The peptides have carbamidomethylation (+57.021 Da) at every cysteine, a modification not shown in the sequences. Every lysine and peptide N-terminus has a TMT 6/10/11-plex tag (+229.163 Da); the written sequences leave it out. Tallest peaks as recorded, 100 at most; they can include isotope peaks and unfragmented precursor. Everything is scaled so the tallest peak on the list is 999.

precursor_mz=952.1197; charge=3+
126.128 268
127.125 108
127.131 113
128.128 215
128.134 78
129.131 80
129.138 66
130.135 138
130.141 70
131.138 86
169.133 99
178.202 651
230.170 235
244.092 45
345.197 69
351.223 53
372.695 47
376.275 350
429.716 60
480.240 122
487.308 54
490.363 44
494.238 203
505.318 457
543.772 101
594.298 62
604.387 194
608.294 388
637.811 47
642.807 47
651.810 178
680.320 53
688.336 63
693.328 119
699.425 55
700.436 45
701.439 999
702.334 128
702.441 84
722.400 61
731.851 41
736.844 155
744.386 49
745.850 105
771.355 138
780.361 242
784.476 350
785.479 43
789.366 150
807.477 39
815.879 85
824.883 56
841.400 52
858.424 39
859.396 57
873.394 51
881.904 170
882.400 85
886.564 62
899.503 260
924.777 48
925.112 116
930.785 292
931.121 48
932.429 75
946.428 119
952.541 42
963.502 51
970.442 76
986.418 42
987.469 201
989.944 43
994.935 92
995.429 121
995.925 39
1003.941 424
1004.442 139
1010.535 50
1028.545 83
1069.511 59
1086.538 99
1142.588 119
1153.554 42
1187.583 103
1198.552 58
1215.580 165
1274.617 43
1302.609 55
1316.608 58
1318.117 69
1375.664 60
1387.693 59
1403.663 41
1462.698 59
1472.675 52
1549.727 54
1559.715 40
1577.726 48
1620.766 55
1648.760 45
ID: DRNENEVESTSSANEDM[Oxidation]PVEK
Est. probability: 99%
Modified residues: oxidation on M17
Calculated mass: 2853.3340 Da
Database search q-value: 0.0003
From protein: Retinoic acid receptor RXR-alpha (Rxra, P28700)
Protein positions: 219-239
Taxon: Mus musculus
Observed mass: 2853.337 Da
Matched peaks: 376.28 [y1 +K] | 505.32 [y2 +E] | 604.39 [y3 +V] | 701.44 [y4 +P] | 351.22 [y4++] | 963.50 [y6 +DM[Oxidation]] | 345.20 [b1 +D] | 744.39 [b4 +RNE] | 372.70 [b4++] | 858.42 [b5 +N] | 429.72 [b5++] | 987.47 [b6 +E] | 494.24 [b6++] | 1086.54 [b7 +V] | 543.77 [b7++] | 1215.58 [b8 +E] | 608.29 [b8++] | 1302.61 [b9 +S] | 651.81 [b9++] | 1403.66 [b10 +T] | 702.33 [b10++] | 745.85 [b11++ +S] | 1577.73 [b12 +S] | 789.37 [b12++] | 1648.76 [b13 +A] | 824.88 [b13++] | 881.90 [b14++ +N] | 946.43 [b15++ +E] | 1003.94 [b16++ +D] | 487.31 [y2-H2O] | 784.48 [y5-CH4SO] | 899.50 [y6-CH4SO] | 1028.55 [y7-CH4SO] | 1142.59 [y8-CH4SO] | 1387.69 [y11-CH4SO] | 841.40 [b5-NH3] | 970.44 [b6-NH3] | 1069.51 [b7-NH3] | 1198.55 [b8-NH3] | 642.81 [b9-H2O++] | 693.33 [b10-H2O++] | 1472.68 [b11-H2O] | 736.84 [b11-H2O++] | 1559.72 [b12-H2O] | 780.36 [b12-H2O++] | 815.88 [b13-H2O++] | 873.39 [b14-NH3++] | 994.94 [b16-H2O++] | 1187.58 [a8] | 1274.62 [a9] | 1375.66 [a10] | 1549.73 [a12] | 1620.77 [a13] | 930.79 [parent-CH4SO+++] | 244.09 [internal-NE] | 230.17 [intact tag] | 126.13 [reporter ion] | 127.13 [reporter ion] | 127.13 [reporter ion] | 128.13 [reporter ion] | 128.13 [reporter ion] | 129.13 [reporter ion] | 129.14 [reporter ion] | 130.14 [reporter ion] | 130.14 [reporter ion] | 131.14 [reporter ion] | 702.44 [y4 13C] | 785.48 [y5-CH4SO 13C] | 882.40 [b14++ 13C] | 931.12 [parent-CH4SO+++ 13C] | 995.43 [b16-H2O++ 13C] | 995.93 [b16-H2O++ 13C2] | 1004.44 [b16++ 13C]

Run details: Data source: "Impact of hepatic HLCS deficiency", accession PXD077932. Origin (species): Mus musculus. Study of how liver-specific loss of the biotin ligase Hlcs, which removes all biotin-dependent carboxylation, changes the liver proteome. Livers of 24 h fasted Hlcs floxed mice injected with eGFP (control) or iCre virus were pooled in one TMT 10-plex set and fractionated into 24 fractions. Recorded for this sample: run type: fraction series; material: liver; genotype: Hlcs floxed; time: 24 h fasted; tmt mix: eGFP-injected control and iCre-injected Hlcs liver knockout; fraction: 17. Proteins were cut into peptides with trypsin. Spectra from Orbitrap Fusion Lumos, fragmentation method HCD.